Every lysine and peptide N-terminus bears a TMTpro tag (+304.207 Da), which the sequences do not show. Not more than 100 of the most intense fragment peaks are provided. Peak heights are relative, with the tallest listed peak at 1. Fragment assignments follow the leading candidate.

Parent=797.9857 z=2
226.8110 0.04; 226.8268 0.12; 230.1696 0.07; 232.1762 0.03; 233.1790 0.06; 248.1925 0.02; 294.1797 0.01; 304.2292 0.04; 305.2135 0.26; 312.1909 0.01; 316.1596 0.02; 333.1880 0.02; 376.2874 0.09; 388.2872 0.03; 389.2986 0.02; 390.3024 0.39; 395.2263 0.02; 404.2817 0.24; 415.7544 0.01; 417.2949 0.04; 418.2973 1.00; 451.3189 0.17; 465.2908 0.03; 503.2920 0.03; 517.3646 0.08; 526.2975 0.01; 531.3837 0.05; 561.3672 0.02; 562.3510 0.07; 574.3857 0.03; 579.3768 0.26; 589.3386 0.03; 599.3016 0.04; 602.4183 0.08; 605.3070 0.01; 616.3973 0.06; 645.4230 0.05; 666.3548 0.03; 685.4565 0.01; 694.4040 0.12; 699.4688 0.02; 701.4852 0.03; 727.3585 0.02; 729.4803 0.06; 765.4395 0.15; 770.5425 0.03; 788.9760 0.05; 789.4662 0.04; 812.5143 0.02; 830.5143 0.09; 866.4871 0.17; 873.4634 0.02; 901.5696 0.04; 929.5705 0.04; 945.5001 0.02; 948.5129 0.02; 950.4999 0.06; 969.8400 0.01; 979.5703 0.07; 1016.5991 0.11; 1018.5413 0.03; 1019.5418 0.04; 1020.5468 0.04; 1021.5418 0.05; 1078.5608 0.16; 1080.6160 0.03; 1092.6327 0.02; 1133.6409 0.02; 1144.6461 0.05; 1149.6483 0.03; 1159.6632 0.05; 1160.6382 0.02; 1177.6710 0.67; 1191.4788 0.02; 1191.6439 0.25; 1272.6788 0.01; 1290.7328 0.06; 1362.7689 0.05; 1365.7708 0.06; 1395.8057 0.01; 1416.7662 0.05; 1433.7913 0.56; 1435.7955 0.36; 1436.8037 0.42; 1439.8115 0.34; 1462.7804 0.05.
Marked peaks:
* 451.32 = y1+ +K
* 579.38 = y2+ +Q
* 694.40 = y3+ +D
* 765.44 = y4+ +A
* 866.49 = y5+ +T
* 979.57 = y6+ +L
* 1080.62 = y7+ +T
* 1177.67 = y8+ +P
* 589.34 = y8++
* 418.30 = b1+ +L
* 616.40 = b3+ +PT
* 729.48 = b4+ +L
* 901.57 = b6+ +TA
* 1016.60 = b7+ +D
* 1144.65 = b8+ +Q
* 561.37 = y2-H2O+
* 562.35 = y2-NH3+
* 1159.66 = y8-H2O+
* 1160.64 = y8-NH3+
* 812.51 = b5-H2O+
* 390.30 = a1+
* 701.49 = a4+
* 788.98 = precursor-H2O++
* 789.47 = precursor-NH3++
* 294.18 = int. PTL-H2O
* 312.19 = int. PTL
* 599.30 = int. PTLTAD
* 305.21 = whole tag
First choice: LPTLTADQK
Confidence: 99%
Mods: only the fixed ones
Elemental formula: C59[13C]14H125N13[15N]4O21
Precursor error: -1.2 ppm
Bond coverage: 8 of 8
Precursor neutral mass: 1593.957 Da
Order taken from the database: none
Probable second peptide in the scan: VIGAGQVYGLSAR, 2+, precursor 797.96. Ions: y3+ 333.19, y5+ 503.29, b2+ 517.36, b3+ 574.39, b4+ 645.42, y6+ 666.35, b7+ 929.57, y9+ 950.50, y10+ 1021.54, y11+ 1078.56, b8+ 1092.63, b9+ 1149.65, y12+ 1191.64

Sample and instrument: For digestion, trypsin was used. For these measurements the instrument was Orbitrap Fusion Lumos.